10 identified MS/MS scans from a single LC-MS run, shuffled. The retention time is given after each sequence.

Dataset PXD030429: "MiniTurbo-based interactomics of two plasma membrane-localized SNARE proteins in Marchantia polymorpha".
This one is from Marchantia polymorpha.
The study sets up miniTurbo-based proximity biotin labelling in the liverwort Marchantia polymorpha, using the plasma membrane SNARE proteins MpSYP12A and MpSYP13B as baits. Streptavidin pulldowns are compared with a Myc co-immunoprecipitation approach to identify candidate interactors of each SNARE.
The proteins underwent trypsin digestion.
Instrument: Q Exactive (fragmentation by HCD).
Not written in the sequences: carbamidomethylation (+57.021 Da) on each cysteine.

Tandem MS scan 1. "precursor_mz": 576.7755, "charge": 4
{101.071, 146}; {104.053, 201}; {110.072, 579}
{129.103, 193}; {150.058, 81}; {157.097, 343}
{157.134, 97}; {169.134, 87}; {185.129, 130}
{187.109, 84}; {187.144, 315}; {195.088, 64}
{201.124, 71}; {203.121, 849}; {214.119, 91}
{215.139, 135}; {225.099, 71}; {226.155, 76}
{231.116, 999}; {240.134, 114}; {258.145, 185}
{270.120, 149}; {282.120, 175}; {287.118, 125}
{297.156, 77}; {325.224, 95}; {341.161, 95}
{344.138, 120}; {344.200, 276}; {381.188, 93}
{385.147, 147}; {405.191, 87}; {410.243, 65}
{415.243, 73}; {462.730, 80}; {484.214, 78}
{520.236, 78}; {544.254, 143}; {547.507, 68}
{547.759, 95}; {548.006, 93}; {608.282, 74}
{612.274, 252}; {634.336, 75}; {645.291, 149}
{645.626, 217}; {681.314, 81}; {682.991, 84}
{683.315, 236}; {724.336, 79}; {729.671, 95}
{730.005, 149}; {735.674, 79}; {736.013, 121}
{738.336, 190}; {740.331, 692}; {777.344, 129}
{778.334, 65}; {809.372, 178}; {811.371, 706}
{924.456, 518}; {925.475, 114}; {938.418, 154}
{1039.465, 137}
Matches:
1) VGTIGSHVGQSNQTEAGHSLGHM (confidence 99%)
Peak labels: immonium Q (101.071); immonium M (104.053); immonium H (110.072); a2 (129.103); y1 (150.058); b2 (157.097); b3-H2O (240.134); b3 (258.145); internal-GSH (282.120); y2 (287.118); y6 2+ (341.161); y3 (344.138); internal-GSHV (381.188); y8 2+ (405.191); b5-H2O (410.243); y10 2+ (520.236); y5 (544.254); b7-H2O (634.336); y19 3+ (645.291); y19 3+ M+1 (645.626); y6 (681.314); y20 3+ (682.991); y22 3+ (735.674); y22 3+ M+1 (736.013); y7 (738.336); y15 2+ (777.344); y8 (809.372); y9 (938.418); y10 (1039.465)
Retention time: 43.2 min

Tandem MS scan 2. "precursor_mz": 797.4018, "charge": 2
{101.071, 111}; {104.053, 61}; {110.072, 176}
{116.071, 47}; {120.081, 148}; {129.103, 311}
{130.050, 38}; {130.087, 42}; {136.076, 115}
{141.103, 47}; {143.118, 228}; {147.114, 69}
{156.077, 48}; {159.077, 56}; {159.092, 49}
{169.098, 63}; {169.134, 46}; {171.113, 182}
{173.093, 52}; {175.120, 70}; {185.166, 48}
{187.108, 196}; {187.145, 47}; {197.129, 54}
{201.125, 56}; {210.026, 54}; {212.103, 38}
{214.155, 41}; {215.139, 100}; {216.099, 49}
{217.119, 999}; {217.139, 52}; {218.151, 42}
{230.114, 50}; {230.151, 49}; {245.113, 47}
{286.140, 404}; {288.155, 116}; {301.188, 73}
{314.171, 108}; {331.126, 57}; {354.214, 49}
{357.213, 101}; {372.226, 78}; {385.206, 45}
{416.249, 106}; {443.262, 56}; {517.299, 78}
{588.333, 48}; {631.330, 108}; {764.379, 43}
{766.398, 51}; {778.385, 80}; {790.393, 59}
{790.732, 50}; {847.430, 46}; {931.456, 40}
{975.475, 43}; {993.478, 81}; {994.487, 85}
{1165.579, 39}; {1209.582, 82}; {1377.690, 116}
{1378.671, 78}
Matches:
1) GIDVSQFGMAATKAPT (confidence 99%)
Peak labels: immonium Q (101.071); immonium M (104.053); immonium F (120.081); internal-AP-CO (141.103); a2 (143.118); internal-AP (169.098); b2 (171.113); internal-AT (173.093); internal-VS (187.108); internal-SQ (216.099); y2 (217.119); internal-TK (230.151); b3 (286.140); y3 (288.155); internal-ATK (301.188); a4 (357.213); internal-AATK (372.226); b4 (385.206); y4 (416.249); y5 (517.299); y6 (588.333); y9 (847.430); y10 (994.487); y12 (1209.582); b14 (1377.690)
Retention time: 75.3 min

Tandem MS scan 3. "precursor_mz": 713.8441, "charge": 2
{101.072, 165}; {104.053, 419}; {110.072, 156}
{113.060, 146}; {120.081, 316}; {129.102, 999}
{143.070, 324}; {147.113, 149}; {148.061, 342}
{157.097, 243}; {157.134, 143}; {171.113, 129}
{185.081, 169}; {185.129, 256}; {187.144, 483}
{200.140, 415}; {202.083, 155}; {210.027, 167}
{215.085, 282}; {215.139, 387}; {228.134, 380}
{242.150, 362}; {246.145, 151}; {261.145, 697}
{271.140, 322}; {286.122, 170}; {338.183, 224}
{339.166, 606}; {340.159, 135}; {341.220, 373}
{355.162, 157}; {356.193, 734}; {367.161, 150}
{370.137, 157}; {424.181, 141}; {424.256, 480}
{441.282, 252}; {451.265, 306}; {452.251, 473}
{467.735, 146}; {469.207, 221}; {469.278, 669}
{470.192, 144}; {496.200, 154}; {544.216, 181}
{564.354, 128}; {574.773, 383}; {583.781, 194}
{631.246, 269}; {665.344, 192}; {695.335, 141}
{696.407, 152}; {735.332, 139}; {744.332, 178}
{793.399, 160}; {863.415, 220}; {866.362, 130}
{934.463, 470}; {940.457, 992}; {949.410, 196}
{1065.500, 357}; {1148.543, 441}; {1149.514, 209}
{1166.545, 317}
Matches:
1) KAPPGDEPAAMTIE (confidence 90%)
Peak labels: immonium M (104.053); y1 (148.061); b2 (200.140); y2 (261.145); b7-H2O 2+ (339.166); internal-PPGD (367.161); b5 (451.265); b10 2+ (467.735); internal-PPGDE (496.200); b12-H2O 2+ (574.773); b12 2+ (583.781); b7 (695.335); b9 (863.415); b10 (934.463); b11 (1065.500); b12-H2O (1148.543); b12-NH3 (1149.514); b12 (1166.545)
Retention time: 49.7 min

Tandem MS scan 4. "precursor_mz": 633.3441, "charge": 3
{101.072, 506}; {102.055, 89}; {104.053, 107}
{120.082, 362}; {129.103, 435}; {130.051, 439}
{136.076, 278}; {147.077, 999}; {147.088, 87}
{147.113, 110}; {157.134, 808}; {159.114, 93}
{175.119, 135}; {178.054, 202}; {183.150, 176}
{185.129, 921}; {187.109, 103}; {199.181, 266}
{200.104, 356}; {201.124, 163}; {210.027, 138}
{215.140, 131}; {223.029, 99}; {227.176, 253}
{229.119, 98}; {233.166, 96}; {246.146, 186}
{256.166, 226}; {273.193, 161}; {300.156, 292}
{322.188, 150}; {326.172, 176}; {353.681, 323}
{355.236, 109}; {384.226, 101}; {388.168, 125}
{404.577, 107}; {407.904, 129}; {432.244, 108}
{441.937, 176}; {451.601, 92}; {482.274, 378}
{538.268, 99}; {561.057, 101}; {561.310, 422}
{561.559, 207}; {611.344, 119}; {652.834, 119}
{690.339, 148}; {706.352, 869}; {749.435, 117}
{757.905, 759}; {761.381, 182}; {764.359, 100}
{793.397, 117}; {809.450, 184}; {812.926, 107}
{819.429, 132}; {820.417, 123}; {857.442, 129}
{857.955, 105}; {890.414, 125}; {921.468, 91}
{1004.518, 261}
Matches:
1) ALAQPIDGKGQIPASEFR (confidence 99%)
Peak labels: immonium Q (101.072); immonium E (102.055); immonium F (120.082); a2 (157.134); y1 (175.119); b2 (185.129); b3 (256.166); y2 (322.188); internal-PID (326.172); y6 2+ (353.681); b4 (384.226); y4 (538.268); y12 2+ (652.834); y6 (706.352); y14 2+ (757.905); y15-H2O 2+ (812.926); y9 (1004.518)
Retention time: 62.6 min

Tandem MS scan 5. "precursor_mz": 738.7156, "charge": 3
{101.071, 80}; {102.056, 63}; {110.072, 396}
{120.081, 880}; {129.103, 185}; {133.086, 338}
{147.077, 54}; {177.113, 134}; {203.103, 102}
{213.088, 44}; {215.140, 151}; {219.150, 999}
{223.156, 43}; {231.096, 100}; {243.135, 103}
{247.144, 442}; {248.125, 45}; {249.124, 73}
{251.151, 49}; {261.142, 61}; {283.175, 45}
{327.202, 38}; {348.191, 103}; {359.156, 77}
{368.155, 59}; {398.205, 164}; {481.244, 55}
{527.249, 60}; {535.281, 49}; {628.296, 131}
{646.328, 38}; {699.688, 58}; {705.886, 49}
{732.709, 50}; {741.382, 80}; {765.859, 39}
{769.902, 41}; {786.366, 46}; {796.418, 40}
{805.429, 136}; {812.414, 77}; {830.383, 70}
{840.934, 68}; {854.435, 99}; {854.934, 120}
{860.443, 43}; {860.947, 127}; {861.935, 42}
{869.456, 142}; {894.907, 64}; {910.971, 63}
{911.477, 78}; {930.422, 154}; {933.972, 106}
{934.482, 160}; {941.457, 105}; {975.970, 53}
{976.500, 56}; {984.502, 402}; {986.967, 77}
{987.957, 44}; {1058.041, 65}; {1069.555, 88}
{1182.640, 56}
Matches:
1) VFTEQAENLLKEAITEHIE (confidence 99%)
Peak labels: immonium Q (101.071); immonium E (102.056); immonium H (110.072); immonium F (120.081); internal-TE-CO (203.103); internal-TE-H2O (213.088); internal-IT (215.140); a2 (219.150); internal-HI-CO (223.156); internal-TE (231.096); y2-H2O (243.135); b2 (247.144); internal-FT (249.124); internal-HI (251.151); y2 (261.142); b3 (348.191); internal-TEQ (359.156); internal-TEH (368.155); y3 (398.205); internal-ITEH (481.244); y4 (527.249); y9 2+ (535.281); y5 (628.296); prec-H2O 3+ (732.709); y6 (741.382); y13 2+ (769.902); y14-H2O 2+ (796.418); y14 2+ (805.429); y7 (812.414); y15-H2O 2+ (860.443); y15-NH3 2+ (860.947); y15 2+ (869.456); y16 2+ (933.972); y16 2+ M+1 (934.482); y8 (941.457); y17 2+ (984.502); y18 2+ (1058.041); y9 (1069.555); y10 (1182.640)
Retention time: 93.9 min

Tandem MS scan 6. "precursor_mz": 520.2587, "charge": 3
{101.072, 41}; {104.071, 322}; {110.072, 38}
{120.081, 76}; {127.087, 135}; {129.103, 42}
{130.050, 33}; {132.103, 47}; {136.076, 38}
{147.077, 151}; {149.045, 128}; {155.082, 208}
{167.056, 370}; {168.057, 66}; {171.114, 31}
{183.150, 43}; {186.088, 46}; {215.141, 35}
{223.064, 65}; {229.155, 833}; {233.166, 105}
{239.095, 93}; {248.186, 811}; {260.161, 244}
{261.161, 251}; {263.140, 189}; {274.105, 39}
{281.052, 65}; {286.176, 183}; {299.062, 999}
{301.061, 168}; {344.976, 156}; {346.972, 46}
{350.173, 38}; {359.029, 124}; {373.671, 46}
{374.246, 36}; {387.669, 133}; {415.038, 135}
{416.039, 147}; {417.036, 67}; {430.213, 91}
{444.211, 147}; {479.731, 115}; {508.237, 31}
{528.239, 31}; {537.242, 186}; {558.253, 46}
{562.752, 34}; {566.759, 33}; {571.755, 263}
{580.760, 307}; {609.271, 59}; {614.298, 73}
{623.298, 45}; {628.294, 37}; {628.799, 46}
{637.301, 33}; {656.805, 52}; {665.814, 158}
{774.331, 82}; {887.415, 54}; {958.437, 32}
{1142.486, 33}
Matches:
1) GQQHGHEIADSLGPL (confidence 99%)
Peak labels: immonium Q (101.072); immonium H (110.072); y1 (132.103); b2 (186.088); y2 (229.155); internal-ADS (274.105); y3 (286.176); b7 2+ (387.669); b8 2+ (444.211); b9 2+ (479.731); b10-H2O 2+ (528.239); b10 2+ (537.242); b11-H2O 2+ (571.755); b11 2+ (580.760); b12-H2O 2+ (628.294); b12-H2O 2+ M+1 (628.799); b12 2+ (637.301); b13-H2O 2+ (656.805); b13 2+ (665.814); b7 (774.331); b8 (887.415)
Retention time: 58.1 min

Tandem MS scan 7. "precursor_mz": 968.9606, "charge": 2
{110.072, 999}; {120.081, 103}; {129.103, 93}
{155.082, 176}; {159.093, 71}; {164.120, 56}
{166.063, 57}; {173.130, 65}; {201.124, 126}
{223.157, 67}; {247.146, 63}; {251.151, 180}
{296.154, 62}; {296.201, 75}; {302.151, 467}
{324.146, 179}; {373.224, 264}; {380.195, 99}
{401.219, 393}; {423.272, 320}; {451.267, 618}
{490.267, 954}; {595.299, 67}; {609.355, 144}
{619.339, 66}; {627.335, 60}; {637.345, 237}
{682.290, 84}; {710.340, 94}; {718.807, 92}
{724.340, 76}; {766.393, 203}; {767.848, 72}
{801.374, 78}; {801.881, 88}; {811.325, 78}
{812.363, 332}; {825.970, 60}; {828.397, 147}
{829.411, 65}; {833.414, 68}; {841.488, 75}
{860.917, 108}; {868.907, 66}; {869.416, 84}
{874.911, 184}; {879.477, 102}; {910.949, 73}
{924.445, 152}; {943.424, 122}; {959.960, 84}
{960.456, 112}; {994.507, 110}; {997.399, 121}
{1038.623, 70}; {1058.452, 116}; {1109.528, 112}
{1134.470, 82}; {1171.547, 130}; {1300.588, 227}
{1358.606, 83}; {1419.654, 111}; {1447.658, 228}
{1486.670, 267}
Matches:
1) VTIHWELDDGSGHPGFVA (confidence 99%)
Peak labels: immonium H (110.072); immonium F (120.081); internal-PG (155.082); immonium W (159.093); a2 (173.130); b2 (201.124); internal-IH-CO (223.157); internal-FV (247.146); internal-IH (251.151); internal-HW-CO (296.154); b3-H2O (296.201); internal-PGF (302.151); internal-HW (324.146); internal-PGFV (401.219); a4 (423.272); b4 (451.267); y5 (490.267); a5 (609.355); b5-H2O (619.339); y6 (627.335); b5 (637.345); b13 2+ (724.340); b6 (766.393); b15 2+ (801.374); b15 2+ M+1 (801.881); y15 2+ (812.363); y9 (828.397); y16 2+ (868.907); y16 2+ M+1 (869.416); b16 2+ (874.911); b7 (879.477); b17 2+ (924.445); y10 (943.424); prec-H2O 2+ (959.960); prec-NH3 2+ (960.456); b8 (994.507); y11 (1058.452); b9 (1109.528); y12 (1171.547); y13 (1300.588); b13 (1447.658); y14 (1486.670)
Retention time: 81.1 min

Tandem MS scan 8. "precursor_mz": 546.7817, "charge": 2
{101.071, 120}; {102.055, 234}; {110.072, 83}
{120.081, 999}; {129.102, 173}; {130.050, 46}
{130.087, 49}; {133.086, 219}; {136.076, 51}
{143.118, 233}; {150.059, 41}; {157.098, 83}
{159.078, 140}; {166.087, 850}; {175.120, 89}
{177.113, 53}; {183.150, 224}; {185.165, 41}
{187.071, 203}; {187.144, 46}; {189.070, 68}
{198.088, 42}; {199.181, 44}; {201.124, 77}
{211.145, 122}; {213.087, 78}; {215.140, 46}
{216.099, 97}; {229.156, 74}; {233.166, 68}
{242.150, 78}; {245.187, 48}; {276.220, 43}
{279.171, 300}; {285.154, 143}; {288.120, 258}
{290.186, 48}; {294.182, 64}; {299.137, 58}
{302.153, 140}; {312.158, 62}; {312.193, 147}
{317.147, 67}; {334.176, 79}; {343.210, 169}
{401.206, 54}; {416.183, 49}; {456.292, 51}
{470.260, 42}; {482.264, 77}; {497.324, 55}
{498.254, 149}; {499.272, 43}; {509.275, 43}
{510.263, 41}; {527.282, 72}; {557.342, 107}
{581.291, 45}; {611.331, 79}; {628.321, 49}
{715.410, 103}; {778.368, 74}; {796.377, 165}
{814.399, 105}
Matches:
1) QSTPITGELF (confidence 99%)
Peak labels: a1 (101.071); immonium E (102.055); immonium F (120.081); y1 (166.087); b2-H2O (198.088); b2 (216.099); y2 (279.171); internal-TGE (288.120); internal-TPI-H2O (294.182); b3-H2O (299.137); internal-TPI (312.193); b3 (317.147); internal-ITGE (401.206); internal-PITGE (498.254); b5-H2O (509.275); b5-NH3 (510.263); b5 (527.282); b8-H2O (796.377); b8 (814.399)
Retention time: 80.1 min

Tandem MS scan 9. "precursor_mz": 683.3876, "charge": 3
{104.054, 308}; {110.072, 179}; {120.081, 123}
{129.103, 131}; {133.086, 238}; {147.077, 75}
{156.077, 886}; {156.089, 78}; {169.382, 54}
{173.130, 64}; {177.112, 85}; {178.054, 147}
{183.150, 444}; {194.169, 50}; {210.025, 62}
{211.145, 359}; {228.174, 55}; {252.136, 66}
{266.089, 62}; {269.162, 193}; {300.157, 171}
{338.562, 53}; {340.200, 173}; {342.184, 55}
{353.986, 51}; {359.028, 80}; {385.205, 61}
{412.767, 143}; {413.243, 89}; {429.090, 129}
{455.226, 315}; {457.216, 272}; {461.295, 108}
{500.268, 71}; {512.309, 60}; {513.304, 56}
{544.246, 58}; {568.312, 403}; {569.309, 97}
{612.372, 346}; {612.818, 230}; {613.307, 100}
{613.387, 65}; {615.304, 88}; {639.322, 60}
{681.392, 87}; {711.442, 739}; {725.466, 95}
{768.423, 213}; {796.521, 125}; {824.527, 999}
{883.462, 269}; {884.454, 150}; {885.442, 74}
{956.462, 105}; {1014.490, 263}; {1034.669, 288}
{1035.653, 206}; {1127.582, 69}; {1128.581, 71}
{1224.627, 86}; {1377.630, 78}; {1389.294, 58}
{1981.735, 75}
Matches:
1) KALEAVVLPLMDSLIDAIH (confidence 99%)
Peak labels: immonium M (104.054); immonium H (110.072); y1 (156.077); internal-LP-CO (183.150); internal-LP (211.145); y2 (269.162); internal-EAV (300.157); y3 (340.200); internal-PLM (342.184); b8 2+ (412.767); internal-LEAV (413.243); y4 (455.226); internal-PLMD (457.216); b9 2+ (461.295); b5 (513.304); internal-PLMDS (544.246); y5 (568.312); b6 (612.372); y11 2+ (612.818); y6 (681.392); b7 (711.442); y7 (768.423); b8 (824.527); y8 (883.462); y9 (1014.490); b10 (1034.669); y10 (1127.582); y10 M+1 (1128.581); y11 (1224.627)
Retention time: 99.5 min

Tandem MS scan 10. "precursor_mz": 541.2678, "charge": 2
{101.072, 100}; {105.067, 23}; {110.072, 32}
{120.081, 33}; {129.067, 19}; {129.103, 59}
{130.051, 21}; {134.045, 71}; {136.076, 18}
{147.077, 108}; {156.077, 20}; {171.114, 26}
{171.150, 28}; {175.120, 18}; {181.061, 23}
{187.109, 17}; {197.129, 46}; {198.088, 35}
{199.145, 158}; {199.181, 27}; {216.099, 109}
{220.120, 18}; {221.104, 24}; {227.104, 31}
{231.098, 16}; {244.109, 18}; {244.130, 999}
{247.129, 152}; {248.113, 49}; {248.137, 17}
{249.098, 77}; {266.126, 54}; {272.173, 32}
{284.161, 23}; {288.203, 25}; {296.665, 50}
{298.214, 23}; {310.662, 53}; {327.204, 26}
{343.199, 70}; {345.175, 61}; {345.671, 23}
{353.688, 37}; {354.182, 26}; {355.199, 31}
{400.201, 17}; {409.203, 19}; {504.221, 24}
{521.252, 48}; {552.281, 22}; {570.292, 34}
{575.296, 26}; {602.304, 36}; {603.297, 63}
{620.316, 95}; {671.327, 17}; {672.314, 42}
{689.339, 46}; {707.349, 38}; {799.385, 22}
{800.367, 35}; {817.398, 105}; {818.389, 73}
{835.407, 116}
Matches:
1) QHPTGVSQLD (confidence 99%)
Peak labels: a1 (101.072); immonium H (110.072); y1 (134.045); internal-GVS (244.130); y2 (247.129); b2-H2O (248.113); b2-NH3 (249.098); b2 (266.126); b6 2+ (310.662); b7-H2O 2+ (345.175); b7 2+ (354.182); internal-PTGV (355.199); b8-H2O 2+ (409.203); b5-NH3 (504.221); b5 (521.252); internal-PTGVSQ (570.292); b6-H2O (602.304); b6-NH3 (603.297); b6 (620.316); b7-H2O (689.339); b7 (707.349); y8-NH3 (799.385); b8-H2O (817.398); b8-NH3 (818.389); b8 (835.407)
Retention time: 27.5 min